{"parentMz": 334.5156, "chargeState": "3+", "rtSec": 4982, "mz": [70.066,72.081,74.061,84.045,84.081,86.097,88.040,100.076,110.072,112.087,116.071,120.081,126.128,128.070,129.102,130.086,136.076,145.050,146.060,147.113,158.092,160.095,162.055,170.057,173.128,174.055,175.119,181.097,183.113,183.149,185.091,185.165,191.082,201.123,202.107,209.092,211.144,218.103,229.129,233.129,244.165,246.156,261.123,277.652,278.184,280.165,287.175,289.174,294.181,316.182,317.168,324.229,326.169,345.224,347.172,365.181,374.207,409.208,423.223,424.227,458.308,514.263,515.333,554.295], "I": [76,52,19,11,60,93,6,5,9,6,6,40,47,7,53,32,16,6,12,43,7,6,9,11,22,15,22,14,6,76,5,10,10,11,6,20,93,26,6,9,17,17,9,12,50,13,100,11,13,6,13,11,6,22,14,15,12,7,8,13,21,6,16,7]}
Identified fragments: none made
Peptide matches: unassigned
Measured neutral mass: 1000.525 Da

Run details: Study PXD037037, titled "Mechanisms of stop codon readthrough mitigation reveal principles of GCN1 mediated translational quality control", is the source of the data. The study covers Caenorhabditis elegans and Homo sapiens. The proteins underwent trypsin digestion. The mass spectrometer used was Q Exactive HF, with HCD as the fragmentation method.